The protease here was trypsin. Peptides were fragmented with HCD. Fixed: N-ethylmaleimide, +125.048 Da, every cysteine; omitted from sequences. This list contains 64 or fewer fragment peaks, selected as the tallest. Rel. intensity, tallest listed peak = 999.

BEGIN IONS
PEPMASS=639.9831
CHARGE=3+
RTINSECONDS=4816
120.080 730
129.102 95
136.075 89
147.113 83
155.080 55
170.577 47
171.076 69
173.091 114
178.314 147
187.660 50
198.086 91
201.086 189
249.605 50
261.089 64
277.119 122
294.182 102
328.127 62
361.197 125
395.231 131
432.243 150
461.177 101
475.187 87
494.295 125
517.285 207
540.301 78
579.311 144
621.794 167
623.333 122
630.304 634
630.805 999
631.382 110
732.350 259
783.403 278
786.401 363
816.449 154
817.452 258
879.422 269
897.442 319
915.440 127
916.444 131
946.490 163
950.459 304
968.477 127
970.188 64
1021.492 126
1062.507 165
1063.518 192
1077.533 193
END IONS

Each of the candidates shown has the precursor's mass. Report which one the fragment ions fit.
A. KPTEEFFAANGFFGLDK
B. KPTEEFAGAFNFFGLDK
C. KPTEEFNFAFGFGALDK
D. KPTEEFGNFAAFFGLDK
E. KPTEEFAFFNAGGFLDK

KPTEEFFAANGFFGLDK, candidate A.

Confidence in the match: 99%
Assigned peaks: {"y1": 147.113, "y4": 432.243, "y5": 579.311, "y7": 783.403, "y8": 897.442, "y9": 968.477, "b6": 732.350, "b7": 879.422, "b8": 950.459, "b9": 1021.492, "y1-H2O": 129.102, "imm. F": 120.080}